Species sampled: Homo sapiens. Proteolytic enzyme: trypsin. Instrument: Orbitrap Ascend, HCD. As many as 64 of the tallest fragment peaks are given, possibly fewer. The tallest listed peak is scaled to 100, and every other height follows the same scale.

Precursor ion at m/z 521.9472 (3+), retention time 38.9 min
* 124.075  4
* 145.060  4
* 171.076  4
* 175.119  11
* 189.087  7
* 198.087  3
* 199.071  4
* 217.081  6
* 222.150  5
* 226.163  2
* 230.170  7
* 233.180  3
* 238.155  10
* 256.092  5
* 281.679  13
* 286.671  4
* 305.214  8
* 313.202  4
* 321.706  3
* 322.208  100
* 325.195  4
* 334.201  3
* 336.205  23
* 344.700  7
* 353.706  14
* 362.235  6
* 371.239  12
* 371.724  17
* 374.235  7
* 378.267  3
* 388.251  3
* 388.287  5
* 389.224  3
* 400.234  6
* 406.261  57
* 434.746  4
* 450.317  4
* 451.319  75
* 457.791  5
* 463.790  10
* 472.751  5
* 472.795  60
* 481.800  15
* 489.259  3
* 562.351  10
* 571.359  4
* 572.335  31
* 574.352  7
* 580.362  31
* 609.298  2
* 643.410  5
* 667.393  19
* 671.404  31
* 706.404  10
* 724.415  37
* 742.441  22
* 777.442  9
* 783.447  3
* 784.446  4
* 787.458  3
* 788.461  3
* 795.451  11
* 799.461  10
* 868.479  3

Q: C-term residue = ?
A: K, that is, lysine.

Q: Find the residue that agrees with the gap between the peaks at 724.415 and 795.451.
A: The gap equals 71.036 and corresponds to alanine (A), which has a residue mass of 71.037.

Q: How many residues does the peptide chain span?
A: Number of residues: 9.

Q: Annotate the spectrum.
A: 145.060 -> GS internal, 189.087 -> SE-CO internal, 199.071 -> SE-H2O internal, 217.081 -> SE internal, 226.163 -> y1++, 281.679 -> y2-H2O++, 305.214 -> whole tag, 325.195 -> y3-H2O++, 334.201 -> y3++, 353.706 -> y4-H2O++, 378.267 -> a1+, 389.224 -> y5-H2O++, 406.261 -> b1+, 451.319 -> y1+, 562.351 -> y2-H2O+, 572.335 -> b3-H3PO4+, 580.362 -> y2+, 667.393 -> y3+, 671.404 -> b4-H3PO4+, 706.404 -> y4-H2O+, 724.415 -> y4+, 742.441 -> b5-H3PO4+, 777.442 -> y5-H2O+, 795.451 -> y5+, 799.461 -> b6-H3PO4+

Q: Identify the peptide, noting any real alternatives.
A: (+304.21)-TPS(+79.97)VAGSEK(+304.21) [very likely]

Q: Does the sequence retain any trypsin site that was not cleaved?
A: Count: 0.

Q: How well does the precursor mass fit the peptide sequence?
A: The error is -0.3 ppm relative to the theoretical m/z of 521.9474.